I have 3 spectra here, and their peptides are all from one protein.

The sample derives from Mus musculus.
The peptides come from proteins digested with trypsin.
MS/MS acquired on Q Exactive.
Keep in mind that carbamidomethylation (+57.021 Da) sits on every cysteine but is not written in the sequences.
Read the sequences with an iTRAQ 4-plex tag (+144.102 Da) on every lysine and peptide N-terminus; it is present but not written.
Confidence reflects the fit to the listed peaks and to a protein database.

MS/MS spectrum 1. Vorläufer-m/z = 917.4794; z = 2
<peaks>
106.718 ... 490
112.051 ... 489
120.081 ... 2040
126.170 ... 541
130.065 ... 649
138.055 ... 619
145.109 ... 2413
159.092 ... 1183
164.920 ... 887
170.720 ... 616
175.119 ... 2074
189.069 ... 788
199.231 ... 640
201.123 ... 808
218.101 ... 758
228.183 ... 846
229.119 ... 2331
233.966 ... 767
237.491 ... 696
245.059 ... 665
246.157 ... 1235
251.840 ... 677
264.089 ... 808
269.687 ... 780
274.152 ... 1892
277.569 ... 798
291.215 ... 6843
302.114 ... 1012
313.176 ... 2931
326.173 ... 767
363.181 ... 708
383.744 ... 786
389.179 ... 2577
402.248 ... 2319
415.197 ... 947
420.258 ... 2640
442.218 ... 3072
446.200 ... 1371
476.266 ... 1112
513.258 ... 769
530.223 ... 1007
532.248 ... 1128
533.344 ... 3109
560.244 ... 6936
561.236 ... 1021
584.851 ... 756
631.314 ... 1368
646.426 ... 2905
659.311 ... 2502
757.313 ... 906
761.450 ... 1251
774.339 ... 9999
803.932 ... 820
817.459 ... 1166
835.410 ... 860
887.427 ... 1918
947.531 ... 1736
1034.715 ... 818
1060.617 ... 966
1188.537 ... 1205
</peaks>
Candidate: EDGNVDIWDLLEK
How sure: 99%
Annotated peaks: 145.109 [whole tag]; 159.092 [immonium W]; 201.123 [internal DI-CO]; 229.119 [internal DI]; 246.157 [a1]; 274.152 [b1]; 291.215 [y1]; 302.114 [internal WD]; 389.179 [b2]; 402.248 [y2-H2O]; 415.197 [internal DIW]; 420.258 [y2]; 446.200 [b3]; 530.223 [internal DIWD]; 532.248 [a4]; 533.344 [y3]; 560.244 [b4]; 631.314 [a5]; 646.426 [y4]; 659.311 [b5]; 757.313 [b6-NH3]; 761.450 [y5]; 774.339 [b6]; 887.427 [b7]; 947.531 [y6]; 1060.617 [y7]; 1188.537 [b9]

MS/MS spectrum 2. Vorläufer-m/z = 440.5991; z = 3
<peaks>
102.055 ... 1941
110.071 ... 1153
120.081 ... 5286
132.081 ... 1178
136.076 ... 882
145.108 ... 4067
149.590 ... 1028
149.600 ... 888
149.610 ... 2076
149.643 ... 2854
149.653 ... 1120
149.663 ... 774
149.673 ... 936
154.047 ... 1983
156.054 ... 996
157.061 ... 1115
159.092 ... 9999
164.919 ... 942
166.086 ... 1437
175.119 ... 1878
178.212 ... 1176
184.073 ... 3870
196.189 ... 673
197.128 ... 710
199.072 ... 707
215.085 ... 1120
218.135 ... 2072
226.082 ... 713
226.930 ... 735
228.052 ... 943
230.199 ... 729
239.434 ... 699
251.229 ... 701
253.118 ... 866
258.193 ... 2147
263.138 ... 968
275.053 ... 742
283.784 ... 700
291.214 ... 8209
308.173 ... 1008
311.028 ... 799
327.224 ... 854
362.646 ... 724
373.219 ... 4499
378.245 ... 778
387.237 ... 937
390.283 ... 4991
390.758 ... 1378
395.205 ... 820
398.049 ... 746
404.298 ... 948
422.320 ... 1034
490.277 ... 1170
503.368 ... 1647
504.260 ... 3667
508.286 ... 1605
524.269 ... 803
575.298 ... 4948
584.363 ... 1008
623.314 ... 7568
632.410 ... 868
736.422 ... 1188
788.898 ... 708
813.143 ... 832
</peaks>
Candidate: IDMALELVK
How sure: 99%
Annotated peaks: 102.055 [immonium E]; 145.108 [whole tag]; 230.199 [a1]; 258.193 [b1]; 291.214 [y1]; 373.219 [b2]; 390.283 [y2]; 503.368 [y3]; 504.260 [b3]; 575.298 [b4]; 632.410 [y4]

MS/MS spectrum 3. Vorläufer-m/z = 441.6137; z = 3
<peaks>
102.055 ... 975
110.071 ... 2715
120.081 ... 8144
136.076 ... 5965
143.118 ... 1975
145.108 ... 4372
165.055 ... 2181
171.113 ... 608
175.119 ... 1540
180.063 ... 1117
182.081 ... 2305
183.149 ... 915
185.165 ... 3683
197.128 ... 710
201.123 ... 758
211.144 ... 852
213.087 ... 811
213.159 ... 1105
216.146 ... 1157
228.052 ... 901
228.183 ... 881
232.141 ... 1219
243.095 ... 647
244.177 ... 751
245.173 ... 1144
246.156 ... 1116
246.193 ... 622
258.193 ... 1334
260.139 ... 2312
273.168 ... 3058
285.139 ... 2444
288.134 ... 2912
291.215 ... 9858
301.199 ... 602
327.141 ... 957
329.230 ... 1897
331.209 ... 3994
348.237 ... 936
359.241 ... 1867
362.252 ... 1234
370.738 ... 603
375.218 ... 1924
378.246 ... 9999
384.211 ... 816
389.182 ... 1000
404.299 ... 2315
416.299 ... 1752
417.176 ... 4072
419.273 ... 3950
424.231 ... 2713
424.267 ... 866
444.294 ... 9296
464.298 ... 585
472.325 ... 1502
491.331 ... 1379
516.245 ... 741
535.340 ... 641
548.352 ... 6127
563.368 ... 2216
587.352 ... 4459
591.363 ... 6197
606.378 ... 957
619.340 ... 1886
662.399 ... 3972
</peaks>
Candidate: SVLFALGLSK
How sure: 99%
Annotated peaks: 120.081 [immonium F]; 143.118 [internal LG-CO]; 145.108 [whole tag]; 171.113 [internal LG]; 185.165 [internal VL-CO]; 201.123 [internal LS]; 213.159 [internal VL]; 232.141 [b1]; 291.215 [y1]; 331.209 [b2]; 378.246 [y2]; 416.299 [a3]; 444.294 [b3]; 491.331 [y3]; 548.352 [y4]; 563.368 [a4]; 591.363 [b4]; 662.399 [b5]

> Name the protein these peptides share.
Dynein axonemal intermediate chain 3 (Dnai3, B2RY71).

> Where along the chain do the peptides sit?
EDGNVDIWDLLEK (768-780), IDMALELVK (865-873), SVLFALGLSK (903-912).

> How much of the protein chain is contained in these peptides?
32 of its 923 residues (3%).